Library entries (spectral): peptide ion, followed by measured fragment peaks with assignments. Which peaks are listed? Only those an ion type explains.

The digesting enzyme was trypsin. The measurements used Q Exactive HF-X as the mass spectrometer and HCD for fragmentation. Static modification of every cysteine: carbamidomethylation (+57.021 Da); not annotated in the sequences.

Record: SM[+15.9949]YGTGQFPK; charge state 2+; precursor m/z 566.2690
897.458/1.00(y8) 880.436/0.06(y8-NH3)
879.448/0.11(y8-H2O) 734.393/0.59(y7)
677.375/0.13(y6) 576.320/0.14(y5)
534.267/0.26(precursor-CH4SO(2+)) 398.143/0.06(b3)
391.240/0.19(y3) 334.144/0.07(b3-CH4SO)
244.169/0.58(y2) 235.078/0.84(b2)
226.158/0.10(y2-H2O) 171.079/0.33(b2-CH4SO)
147.115/0.11(y1) 136.078/0.48(immonium Y)
129.104/0.15(y1-H2O) 120.083/0.13(immonium F)
How sure: confident, 99%

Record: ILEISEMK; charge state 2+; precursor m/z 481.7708
849.454/0.32(y7) 736.365/0.63(y6)
607.318/0.22(y5) 494.235/0.21(y4)
278.157/0.24(y2) 227.178/0.26(b2)
199.183/0.73(a2) 147.115/0.49(y1)
130.088/0.32(y1-NH3) 129.104/1.00(y1-H2O)
104.055/0.39(immonium M) 102.057/0.26(immonium E)
How sure: confident, 99%

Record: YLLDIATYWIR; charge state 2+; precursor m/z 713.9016
1150.640/0.66(y9) 1037.554/0.55(y8)
922.530/0.33(y7) 809.441/0.69(y6)
738.406/0.27(y5) 637.357/0.09(y4)
505.271/0.19(b4) 342.207/0.16(internal LLD)
277.158/0.70(b2) 249.163/1.00(a2)
175.122/0.28(y1) 136.077/0.75(immonium Y)
How sure: confident, 99%